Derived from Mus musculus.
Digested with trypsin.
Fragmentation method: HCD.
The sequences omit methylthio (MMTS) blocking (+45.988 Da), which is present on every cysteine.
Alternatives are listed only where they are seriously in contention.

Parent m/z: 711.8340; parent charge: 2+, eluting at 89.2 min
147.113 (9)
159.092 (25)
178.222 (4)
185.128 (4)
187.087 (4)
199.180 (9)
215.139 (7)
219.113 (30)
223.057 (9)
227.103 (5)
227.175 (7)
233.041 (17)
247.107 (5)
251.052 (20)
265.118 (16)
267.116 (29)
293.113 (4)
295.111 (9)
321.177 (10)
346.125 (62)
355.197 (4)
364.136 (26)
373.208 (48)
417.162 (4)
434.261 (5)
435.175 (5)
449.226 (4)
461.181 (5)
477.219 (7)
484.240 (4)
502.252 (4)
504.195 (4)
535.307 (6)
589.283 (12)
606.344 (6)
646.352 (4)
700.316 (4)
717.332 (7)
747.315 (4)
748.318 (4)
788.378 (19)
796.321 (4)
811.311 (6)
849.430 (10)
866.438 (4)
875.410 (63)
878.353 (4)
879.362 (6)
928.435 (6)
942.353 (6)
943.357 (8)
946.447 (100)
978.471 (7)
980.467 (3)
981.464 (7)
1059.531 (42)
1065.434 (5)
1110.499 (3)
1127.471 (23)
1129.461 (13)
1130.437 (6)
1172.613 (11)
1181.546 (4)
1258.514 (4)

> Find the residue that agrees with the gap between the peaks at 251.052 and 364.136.
The distance between the peaks is 113.084, which fits the residue mass of leucine or isoleucine (L/I), 113.084.

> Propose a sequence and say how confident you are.
1) CTLLASAQSEPEK (almost certain, 99%)

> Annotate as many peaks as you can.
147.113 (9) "y1"
159.092 (25) "unknown"
178.222 (4) "unknown"
185.128 (4) "internal LA"
187.087 (4) "unknown"
199.180 (9) "internal LL-CO"
215.139 (7) "internal TL"
219.113 (30) "unknown"
223.057 (9) "a2"
227.103 (5) "internal EP"
227.175 (7) "internal LL"
233.041 (17) "b2-H2O"
247.107 (5) "unknown"
251.052 (20) "b2"
265.118 (16) "unknown"
267.116 (29) "unknown"
293.113 (4) "unknown"
295.111 (9) "unknown"
321.177 (10) "unknown"
346.125 (62) "b3-H2O"
355.197 (4) "y3-H2O"
364.136 (26) "b3"
373.208 (48) "y3"
417.162 (4) "unknown"
434.261 (5) "unknown"
435.175 (5) "unknown"
449.226 (4) "a4"
461.181 (5) "unknown"
477.219 (7) "b4"
484.240 (4) "y4-H2O"
502.252 (4) "y4"
504.195 (4) "unknown"
535.307 (6) "unknown"
589.283 (12) "y5"
606.344 (6) "unknown"
646.352 (4) "unknown"
700.316 (4) "y6-NH3"
717.332 (7) "unknown"
747.315 (4) "unknown"
748.318 (4) "unknown"
788.378 (19) "y7"
796.321 (4) "unknown"
811.311 (6) "unknown"
849.430 (10) "unknown"
866.438 (4) "unknown"
875.410 (63) "y8"
878.353 (4) "unknown"
879.362 (6) "unknown"
928.435 (6) "y9-H2O"
942.353 (6) "unknown"
943.357 (8) "unknown"
946.447 (100) "y9"
978.471 (7) "unknown"
980.467 (3) "unknown"
981.464 (7) "unknown"
1059.531 (42) "y10"
1065.434 (5) "unknown"
1110.499 (3) "unknown"
1127.471 (23) "unknown"
1129.461 (13) "unknown"
1130.437 (6) "unknown"
1172.613 (11) "y11"
1181.546 (4) "unknown"
1258.514 (4) "unknown"